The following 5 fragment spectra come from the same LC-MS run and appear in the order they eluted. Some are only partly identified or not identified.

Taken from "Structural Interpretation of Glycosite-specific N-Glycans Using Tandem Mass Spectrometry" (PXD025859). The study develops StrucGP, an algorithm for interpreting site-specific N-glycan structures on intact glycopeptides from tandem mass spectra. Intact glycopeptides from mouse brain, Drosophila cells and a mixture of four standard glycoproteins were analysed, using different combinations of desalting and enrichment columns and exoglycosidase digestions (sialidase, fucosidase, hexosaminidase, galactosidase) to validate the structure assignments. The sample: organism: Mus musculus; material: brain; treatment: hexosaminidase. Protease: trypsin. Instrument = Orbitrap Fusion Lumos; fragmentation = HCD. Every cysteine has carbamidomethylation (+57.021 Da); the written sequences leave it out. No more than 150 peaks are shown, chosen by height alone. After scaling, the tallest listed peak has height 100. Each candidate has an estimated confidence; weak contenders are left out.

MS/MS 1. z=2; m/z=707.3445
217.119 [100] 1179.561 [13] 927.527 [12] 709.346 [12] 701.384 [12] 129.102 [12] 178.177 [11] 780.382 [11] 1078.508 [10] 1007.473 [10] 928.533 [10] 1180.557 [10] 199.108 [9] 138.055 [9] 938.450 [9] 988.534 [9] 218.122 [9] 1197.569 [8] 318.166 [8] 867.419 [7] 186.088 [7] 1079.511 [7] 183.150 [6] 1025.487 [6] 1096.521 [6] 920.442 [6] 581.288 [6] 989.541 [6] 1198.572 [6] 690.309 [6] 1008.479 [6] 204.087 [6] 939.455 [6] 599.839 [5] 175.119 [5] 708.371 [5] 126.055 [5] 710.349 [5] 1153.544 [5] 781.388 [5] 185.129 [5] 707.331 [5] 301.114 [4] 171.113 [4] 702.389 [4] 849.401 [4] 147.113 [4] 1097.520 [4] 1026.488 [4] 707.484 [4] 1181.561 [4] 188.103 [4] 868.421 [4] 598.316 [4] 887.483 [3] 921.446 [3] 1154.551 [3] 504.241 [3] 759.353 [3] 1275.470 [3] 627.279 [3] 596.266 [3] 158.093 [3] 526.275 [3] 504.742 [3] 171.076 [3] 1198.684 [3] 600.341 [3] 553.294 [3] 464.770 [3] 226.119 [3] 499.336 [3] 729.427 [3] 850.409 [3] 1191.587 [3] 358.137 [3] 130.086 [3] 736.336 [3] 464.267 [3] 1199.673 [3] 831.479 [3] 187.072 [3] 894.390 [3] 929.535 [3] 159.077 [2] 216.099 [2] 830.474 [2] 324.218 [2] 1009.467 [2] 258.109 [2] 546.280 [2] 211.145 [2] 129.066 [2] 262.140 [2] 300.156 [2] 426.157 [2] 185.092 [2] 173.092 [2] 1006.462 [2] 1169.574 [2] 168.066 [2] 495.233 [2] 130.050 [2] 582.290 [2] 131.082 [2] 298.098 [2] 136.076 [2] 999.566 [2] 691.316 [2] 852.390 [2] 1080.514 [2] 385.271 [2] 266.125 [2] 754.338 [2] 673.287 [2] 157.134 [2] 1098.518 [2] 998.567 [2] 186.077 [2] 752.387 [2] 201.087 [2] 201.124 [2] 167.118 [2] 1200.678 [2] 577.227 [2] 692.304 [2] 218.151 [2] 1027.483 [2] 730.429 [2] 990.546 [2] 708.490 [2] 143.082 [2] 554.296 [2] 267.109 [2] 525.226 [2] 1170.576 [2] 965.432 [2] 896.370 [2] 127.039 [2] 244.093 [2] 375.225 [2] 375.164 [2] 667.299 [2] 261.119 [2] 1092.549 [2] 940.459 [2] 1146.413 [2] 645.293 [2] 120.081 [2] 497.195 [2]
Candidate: LAVCHQASASATPT
Estimated confidence: very high, 99%
Theoretical neutral mass: 1412.6718 Da
Organism: Mus musculus
Precursor neutral mass: 1412.674 Da
Specificity: one end was not made by the enzyme
Peak annotations: y2 217.119 | y3 318.166 | b2 185.129 | b5 581.288 | b6 709.346 | b7 780.382 | b8 867.419 | b9 938.450 | b10 1025.487 | b11 1096.521 | b12 1197.569 | y2-H2O 199.108 | y3-H2O 300.156 | b2-H2O 167.118 | b8-H2O 849.401 | b9-H2O 920.442 | b10-H2O 1007.473 | b10-H2O++ 504.241 | b11-H2O 1078.508 | b12-H2O 1179.561 | a2 157.134 | a5 553.294 | a7 752.387 | a12 1169.574 | AS-CO internal 131.082 | AS internal 159.077 | AV internal 171.113 | AT internal 173.092 | HQ internal 266.125 | CH internal 298.098 | CHQ internal 426.157 | CHQA internal 497.195 | VCHQ internal 525.226 | y2 M+1 218.122 | b10-H2O++ M+1 504.742 | a5 M+1 554.296 | b5 M+1 582.290 | b6 M+1 710.349 | b7 M+1 781.388 | b8-H2O M+1 850.409 | b8 M+1 868.421 | b9-H2O M+1 921.446 | b9 M+1 939.455 | b9 M+2 940.459 | b10-H2O M+1 1008.479 | b10 M+1 1026.488 | b10 M+2 1027.483 | b11-H2O M+1 1079.511 | b11-H2O M+2 1080.514 | b11 M+1 1097.520 | b11 M+2 1098.518 | a12 M+1 1170.576 | b12-H2O M+1 1180.557 | b12-H2O M+2 1181.561 | b12 M+1 1198.572

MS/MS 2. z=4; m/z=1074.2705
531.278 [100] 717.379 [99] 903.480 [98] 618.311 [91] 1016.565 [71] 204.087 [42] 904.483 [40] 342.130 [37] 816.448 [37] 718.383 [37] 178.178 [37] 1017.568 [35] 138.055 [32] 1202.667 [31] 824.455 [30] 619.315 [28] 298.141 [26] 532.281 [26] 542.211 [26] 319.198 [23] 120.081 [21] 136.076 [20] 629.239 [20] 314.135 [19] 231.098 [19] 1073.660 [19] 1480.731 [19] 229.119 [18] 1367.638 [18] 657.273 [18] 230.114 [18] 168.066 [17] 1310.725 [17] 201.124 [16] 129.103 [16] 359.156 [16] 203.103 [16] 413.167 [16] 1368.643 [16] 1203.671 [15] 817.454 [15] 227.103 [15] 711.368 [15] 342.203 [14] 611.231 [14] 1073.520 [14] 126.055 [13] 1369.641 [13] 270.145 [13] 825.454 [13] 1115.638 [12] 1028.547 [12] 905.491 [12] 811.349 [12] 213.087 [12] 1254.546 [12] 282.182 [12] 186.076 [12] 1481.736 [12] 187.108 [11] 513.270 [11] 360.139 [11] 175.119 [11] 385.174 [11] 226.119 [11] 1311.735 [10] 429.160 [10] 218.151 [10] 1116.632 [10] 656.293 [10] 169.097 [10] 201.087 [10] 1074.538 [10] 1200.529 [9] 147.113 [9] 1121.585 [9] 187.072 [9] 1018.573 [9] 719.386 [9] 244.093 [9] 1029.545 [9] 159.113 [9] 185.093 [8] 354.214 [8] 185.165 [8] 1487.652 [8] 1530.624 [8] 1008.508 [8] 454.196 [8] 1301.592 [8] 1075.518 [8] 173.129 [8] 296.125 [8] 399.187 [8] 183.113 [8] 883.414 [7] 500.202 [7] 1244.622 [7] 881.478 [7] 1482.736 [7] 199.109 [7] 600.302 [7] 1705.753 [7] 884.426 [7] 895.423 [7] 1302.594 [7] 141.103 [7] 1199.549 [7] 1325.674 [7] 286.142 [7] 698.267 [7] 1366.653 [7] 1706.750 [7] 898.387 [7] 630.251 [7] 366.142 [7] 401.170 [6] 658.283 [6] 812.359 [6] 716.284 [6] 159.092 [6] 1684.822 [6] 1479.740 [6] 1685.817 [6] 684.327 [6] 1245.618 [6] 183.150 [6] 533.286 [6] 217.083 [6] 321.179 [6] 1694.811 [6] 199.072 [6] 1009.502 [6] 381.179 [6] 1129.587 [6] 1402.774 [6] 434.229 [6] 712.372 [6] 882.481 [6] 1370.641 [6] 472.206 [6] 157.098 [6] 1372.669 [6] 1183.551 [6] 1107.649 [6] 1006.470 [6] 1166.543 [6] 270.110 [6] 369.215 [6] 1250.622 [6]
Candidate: TQ(deam)EPAEPQKDELLGFTDQSFSPEDAESLSVLSVVSPDTAK as its M+1 isotope
Estimated confidence: high, 85%
Runners-up: TQ(deam)EPAEPQKDELLGFTDQ(deam)SFSPEDAESLSVLSVVSPDTAK (very low, 5%)
Either deamidation, or the instrument picked a heavier isotope.
Theoretical neutral mass: 4292.0384 Da
Organism: Mus musculus
Precursor neutral mass: 4293.053 Da (M+1 peak)
Peak annotations for the first candidate: y1 147.113 | y2 218.151 | y3 319.198 | y4 434.229 | y5 531.278 | y6 618.311 | y7 717.379 | y8 816.448 | y9 903.480 | y10 1016.565 | y11 1115.638 | y12 1202.667 | y14 1402.774 | b2 231.098 | b3 360.139 | b6 657.273 | b11 1254.546 | b12 1367.638 | b12++ 684.327 | b13 1480.731 | b15 1684.822 | y1-H2O 129.103 | y2-NH3 201.124 | y5-H2O 513.270 | y6-H2O 600.302 | b2-H2O 213.087 | b3-H2O 342.130 | b18-NH3++ 1006.470 | b21-H2O++ 1166.543 | a2 203.103 | PA-CO internal 141.103 | SP-CO internal 157.098 | SV-CO internal 159.113 | PA internal 169.097 | SP internal 185.093 | DA internal 187.072 | SV internal 187.108 | TD-H2O internal 199.072 | EP-CO internal 199.109 | AE internal 201.087 | TD internal 217.083 | PQ internal 226.119 | EP internal 227.103 | DQ internal 244.093 | SPE-H2O internal 296.125 | EPA internal 298.141 | SPE internal 314.135 | PQK internal 354.214 | PDTA internal 385.174 | VSPD internal 399.187 | SPDT internal 401.170 | PEDA internal 413.167 | SPED internal 429.160 | PEDAE internal 542.211 | PEDAES internal 629.239 | PQKDEL internal 711.368 | immonium F 120.081 | y5 M+1 532.281 | y5 M+2 533.286 | y6 M+1 619.315 | PQKDEL internal M+1 712.372 | y7 M+1 718.383 | y7 M+2 719.386 | y8 M+1 817.454 | y9 M+1 904.483 | y9 M+2 905.491 | y10 M+1 1017.568 | y10 M+2 1018.573 | y11 M+1 1116.632 | y12 M+1 1203.671 | b12 M+1 1368.643 | b12 M+2 1369.641 | b12 M+3 1370.641 | b13 M+1 1481.736 | b13 M+2 1482.736 | b15 M+1 1685.817

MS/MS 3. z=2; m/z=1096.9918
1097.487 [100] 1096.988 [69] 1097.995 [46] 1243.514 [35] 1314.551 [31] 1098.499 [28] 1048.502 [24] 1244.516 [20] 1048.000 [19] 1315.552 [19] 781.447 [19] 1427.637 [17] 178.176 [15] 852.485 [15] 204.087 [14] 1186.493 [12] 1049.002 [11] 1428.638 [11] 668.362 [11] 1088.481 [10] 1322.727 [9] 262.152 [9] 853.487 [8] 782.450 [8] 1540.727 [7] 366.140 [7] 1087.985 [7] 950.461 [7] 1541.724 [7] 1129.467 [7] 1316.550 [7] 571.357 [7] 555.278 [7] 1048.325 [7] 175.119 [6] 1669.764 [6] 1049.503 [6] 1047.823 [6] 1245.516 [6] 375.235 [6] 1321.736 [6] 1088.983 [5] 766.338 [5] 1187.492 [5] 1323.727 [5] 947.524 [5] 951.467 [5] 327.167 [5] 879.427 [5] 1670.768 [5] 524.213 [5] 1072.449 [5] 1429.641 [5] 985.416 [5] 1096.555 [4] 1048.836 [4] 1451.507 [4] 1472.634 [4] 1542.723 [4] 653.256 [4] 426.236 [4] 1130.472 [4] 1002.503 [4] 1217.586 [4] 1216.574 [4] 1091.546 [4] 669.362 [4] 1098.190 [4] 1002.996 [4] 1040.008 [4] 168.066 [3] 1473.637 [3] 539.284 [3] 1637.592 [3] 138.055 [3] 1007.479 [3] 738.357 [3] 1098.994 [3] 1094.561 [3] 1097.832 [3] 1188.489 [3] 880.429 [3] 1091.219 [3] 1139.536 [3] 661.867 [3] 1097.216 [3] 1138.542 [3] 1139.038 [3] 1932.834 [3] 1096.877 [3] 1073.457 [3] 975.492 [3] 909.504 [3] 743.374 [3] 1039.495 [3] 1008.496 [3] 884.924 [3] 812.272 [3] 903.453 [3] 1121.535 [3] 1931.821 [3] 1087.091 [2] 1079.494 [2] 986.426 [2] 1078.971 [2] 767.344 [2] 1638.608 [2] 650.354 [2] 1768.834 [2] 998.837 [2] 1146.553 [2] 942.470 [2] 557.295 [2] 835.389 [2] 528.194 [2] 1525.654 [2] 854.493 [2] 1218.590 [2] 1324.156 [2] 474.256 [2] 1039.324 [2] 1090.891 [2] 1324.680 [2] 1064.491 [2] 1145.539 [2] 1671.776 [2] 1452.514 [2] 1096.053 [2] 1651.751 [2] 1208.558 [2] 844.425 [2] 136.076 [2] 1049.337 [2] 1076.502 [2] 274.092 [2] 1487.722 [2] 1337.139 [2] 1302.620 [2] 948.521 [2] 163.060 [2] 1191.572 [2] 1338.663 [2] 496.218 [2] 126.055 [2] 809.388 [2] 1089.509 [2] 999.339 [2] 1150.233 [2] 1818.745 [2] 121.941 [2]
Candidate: S(ph)GSIVELLAGGGSSCS(ph)PVLSR
Estimated confidence: low, 40%
Runners-up: S(ph)GSIVELIAGGGSSCS(ph)PVLSR (low, 40%); SGS(ph)IVELLAGGGSSCS(ph)PVLSR (very low, 15%)
Precursor neutral mass: 2191.969 Da
Peak annotations for the first candidate: y1 175.119 | y2 262.152 | y3 375.235 | y5 571.357 | y6 738.357 | y8 985.416 | y9 1072.449 | y10 1129.467 | y11 1186.493 | y12 1243.514 | y13 1314.551 | y14 1427.637 | y15 1540.727 | y16 1669.764 | y16++ 835.389 | y17 1768.834 | y17++ 884.924 | b5 524.213 | b6 653.256 | b7 766.338 | b8 879.427 | b9 950.461 | b10 1007.479 | b12 1121.535 | b13 1208.558 | b18 1818.745 | b19 1931.821 | y12-H3PO4 1145.539 | y13-H3PO4 1216.574 | y16-H2O 1651.751 | b4-H3PO4 327.167 | b5-H3PO4 426.236 | b6-H3PO4 555.278 | b7-H3PO4 668.362 | b8-H3PO4 781.447 | b9-H3PO4 852.485 | b10-H3PO4 909.504 | a5 496.218 | prec-H3PO4++ 1048.000 | prec-H2O++ 1087.985 | prec++ 1096.988 | b7-H3PO4 M+1 669.362 | b7 M+1 767.344 | b8-H3PO4 M+1 782.450 | b9-H3PO4 M+1 853.487 | b9-H3PO4 M+2 854.493 | b8 M+1 880.429 | b9 M+1 951.467 | y8 M+1 986.426 | prec-H3PO4++ M+1 1048.502 | prec-H3PO4++ M+2 1049.002 | prec-H3PO4++ M+3 1049.503 | y9 M+1 1073.457 | prec-H2O++ M+1 1088.481 | prec-H2O++ M+2 1088.983 | prec++ M+1 1097.487 | prec++ M+2 1097.995 | prec++ M+3 1098.499 | y10 M+1 1130.472 | y11 M+1 1187.492 | y11 M+2 1188.489 | y13-H3PO4 M+1 1217.586 | y13-H3PO4 M+2 1218.590 | y12 M+1 1244.516 | y12 M+2 1245.516 | y13 M+1 1315.552 | y13 M+2 1316.550 | y14 M+1 1428.638 | y14 M+2 1429.641 | y15 M+1 1541.724 | y15 M+2 1542.723 | y16 M+1 1670.768 | y16 M+2 1671.776 | b19 M+1 1932.834

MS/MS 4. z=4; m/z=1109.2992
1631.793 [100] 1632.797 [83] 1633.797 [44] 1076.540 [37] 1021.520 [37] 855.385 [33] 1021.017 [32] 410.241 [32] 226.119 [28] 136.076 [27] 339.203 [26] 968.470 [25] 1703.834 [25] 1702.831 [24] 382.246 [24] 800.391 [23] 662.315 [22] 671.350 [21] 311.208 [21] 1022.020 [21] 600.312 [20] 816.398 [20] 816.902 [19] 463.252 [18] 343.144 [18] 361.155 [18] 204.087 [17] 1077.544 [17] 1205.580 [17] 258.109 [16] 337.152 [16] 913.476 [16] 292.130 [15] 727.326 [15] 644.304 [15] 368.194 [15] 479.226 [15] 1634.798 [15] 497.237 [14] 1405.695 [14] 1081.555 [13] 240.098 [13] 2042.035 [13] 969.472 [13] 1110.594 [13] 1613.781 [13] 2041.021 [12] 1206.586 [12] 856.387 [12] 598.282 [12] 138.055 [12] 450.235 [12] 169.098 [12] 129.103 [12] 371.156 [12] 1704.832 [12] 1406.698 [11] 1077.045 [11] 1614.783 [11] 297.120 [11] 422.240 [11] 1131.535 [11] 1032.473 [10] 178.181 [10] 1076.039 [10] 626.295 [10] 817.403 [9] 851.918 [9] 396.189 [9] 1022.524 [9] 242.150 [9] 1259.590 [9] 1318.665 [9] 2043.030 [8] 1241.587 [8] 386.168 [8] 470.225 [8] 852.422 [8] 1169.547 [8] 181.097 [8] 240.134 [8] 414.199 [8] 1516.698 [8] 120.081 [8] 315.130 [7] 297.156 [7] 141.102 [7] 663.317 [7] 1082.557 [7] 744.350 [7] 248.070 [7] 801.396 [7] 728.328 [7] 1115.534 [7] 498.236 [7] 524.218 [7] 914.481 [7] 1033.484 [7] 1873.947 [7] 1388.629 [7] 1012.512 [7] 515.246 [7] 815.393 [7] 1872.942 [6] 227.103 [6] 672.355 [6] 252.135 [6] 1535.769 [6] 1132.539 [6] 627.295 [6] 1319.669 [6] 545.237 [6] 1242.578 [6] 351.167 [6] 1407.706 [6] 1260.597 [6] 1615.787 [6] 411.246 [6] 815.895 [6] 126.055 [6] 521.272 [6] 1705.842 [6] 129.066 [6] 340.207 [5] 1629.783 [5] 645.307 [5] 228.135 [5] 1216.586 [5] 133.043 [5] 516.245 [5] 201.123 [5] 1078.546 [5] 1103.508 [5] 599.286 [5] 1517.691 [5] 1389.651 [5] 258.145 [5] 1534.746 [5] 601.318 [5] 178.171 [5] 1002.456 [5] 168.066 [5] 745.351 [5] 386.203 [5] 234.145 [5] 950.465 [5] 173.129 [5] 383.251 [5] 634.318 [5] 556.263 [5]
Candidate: EQGVTFPSGEVQEQLICSLYQPAGLAPESLEYIEAHGTGTK
Estimated confidence: high, 90%
Theoretical neutral mass: 4433.1373 Da
Precursor neutral mass: 4433.168 Da
Peak annotations: y5 463.252 | y6 600.312 | y7 671.350 | y8 800.391 | y9 913.476 | y10 1076.540 | y11 1205.580 | y12 1318.665 | y13 1405.695 | y14 1534.746 | y15 1631.793 | y15++ 816.398 | y16 1702.831 | y16++ 851.918 | y18 1872.942 | y20 2041.021 | y20++ 1021.017 | b2 258.109 | b3 315.130 | b4 414.199 | b5 515.246 | b6 662.315 | b10 1032.473 | b11 1131.535 | b12 1259.590 | b13 1388.629 | b14 1516.698 | b15 1629.783 | y1-H2O 129.103 | y15-H2O 1613.781 | y20-NH3++ 1012.512 | y21-H2O++ 1076.039 | b2-H2O 240.098 | b3-H2O 297.120 | b4-H2O 396.189 | b5-H2O 497.237 | b6-H2O 644.304 | b12-H2O 1241.587 | a4 386.203 | a6 634.318 | AG internal 129.066 | PA-CO internal 141.102 | PA internal 169.098 | VT-CO internal 173.129 | VT internal 201.123 | QP internal 226.119 | PE internal 227.103 | VQ internal 228.135 | GVT-H2O internal 240.134 | QL internal 242.150 | CS internal 248.070 | GVT internal 258.145 | YQ internal 292.130 | QPA internal 297.156 | PAGL internal 339.203 | ICS-H2O internal 343.144 | ICS internal 361.155 | PSGE internal 371.156 | QEQ internal 386.168 | PAGLA internal 410.241 | PSGEV internal 470.225 | CSLY internal 524.218 | PESLE internal 556.263 | PSGEVQ internal 598.282 | immonium F 120.081 | immonium C(cam) 133.043 | immonium Y 136.076 | PAGL internal M+1 340.207 | PAGLA internal M+1 411.246 | b5-H2O M+1 498.236 | PSGEVQ internal M+1 599.286 | y6 M+1 601.318 | b6-H2O M+1 645.307 | b6 M+1 663.317 | y7 M+1 672.355 | y8 M+1 801.396 | y15++ M+1 816.902 | y15++ M+2 817.403 | y16++ M+1 852.422 | y9 M+1 914.481 | y20++ M+1 1021.520 | y20++ M+2 1022.020 | y20++ M+3 1022.524 | b10 M+1 1033.484 | y10 M+1 1077.544 | y10 M+2 1078.546 | b11 M+1 1132.539 | y11 M+1 1206.586 | b12 M+1 1260.597 | y12 M+1 1319.669 | y13 M+1 1406.698 | y13 M+2 1407.706 | b14 M+1 1517.691 | y15-H2O M+1 1614.783 | y15-H2O M+2 1615.787 | y15 M+1 1632.797 | y15 M+2 1633.797 | y15 M+3 1634.798 | y16 M+1 1703.834 | y16 M+2 1704.832 | y16 M+3 1705.842 | y18 M+1 1873.947 | y20 M+1 2042.035 | y20 M+2 2043.030

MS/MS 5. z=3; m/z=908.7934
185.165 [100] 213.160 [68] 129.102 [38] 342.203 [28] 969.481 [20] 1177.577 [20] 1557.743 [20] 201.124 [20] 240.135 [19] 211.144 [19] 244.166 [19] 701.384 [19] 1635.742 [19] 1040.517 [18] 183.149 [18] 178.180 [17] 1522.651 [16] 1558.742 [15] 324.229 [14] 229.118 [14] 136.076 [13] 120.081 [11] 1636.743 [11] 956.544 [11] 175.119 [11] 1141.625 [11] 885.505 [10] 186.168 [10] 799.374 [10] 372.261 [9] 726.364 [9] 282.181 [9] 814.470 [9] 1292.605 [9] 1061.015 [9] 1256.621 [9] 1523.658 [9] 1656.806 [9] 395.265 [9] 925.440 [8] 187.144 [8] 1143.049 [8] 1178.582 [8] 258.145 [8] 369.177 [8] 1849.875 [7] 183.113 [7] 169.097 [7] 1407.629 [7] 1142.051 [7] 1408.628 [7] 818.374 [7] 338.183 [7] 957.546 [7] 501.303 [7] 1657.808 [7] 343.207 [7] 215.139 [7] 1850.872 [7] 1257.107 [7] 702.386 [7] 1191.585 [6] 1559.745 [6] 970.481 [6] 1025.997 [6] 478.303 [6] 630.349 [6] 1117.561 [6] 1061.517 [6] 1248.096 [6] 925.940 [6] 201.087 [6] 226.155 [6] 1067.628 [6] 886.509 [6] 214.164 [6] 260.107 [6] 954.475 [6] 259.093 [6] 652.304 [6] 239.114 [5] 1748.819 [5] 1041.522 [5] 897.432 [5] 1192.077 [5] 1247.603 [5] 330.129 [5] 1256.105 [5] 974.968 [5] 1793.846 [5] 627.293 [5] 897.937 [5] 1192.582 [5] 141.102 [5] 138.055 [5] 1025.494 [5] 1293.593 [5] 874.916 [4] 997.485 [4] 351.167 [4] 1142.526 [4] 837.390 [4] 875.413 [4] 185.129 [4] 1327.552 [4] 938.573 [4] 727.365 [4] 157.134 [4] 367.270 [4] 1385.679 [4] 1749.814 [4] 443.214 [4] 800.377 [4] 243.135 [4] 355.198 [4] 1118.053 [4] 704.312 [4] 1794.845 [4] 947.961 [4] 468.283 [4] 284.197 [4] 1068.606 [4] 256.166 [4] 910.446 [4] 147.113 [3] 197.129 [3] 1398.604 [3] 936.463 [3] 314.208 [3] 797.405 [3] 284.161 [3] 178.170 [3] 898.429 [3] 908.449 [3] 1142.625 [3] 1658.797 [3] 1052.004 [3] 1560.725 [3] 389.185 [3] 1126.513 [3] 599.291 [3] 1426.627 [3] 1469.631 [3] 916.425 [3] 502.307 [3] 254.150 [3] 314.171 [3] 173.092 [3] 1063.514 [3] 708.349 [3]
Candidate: LVGQLYKSSLLDDLLTESEDMAQR
Estimated confidence: very low, 30%
Runners-up: another sequence or form (moderate, 70%)
Precursor neutral mass: 2723.358 Da
Peak annotations: y1 175.119 | y11 1292.605 | y12 1407.629 | y12++ 704.312 | y13 1522.651 | y14 1635.742 | y14++ 818.374 | y15 1748.819 | y15++ 874.916 | y18++ 1025.997 | y22++ 1256.621 | b2 213.160 | y22-H2O++ 1247.603 | a2 185.165 | SLL internal 314.208 | LLD internal 342.203 | immonium Y 136.076 | a2 M+1 186.168 | b2 M+1 214.164 | LLD internal M+1 343.207 | y15++ M+1 875.413 | y22-H2O++ M+1 1248.096 | y12 M+1 1408.628 | y13 M+1 1523.658 | y14 M+1 1636.743 | y15 M+1 1749.814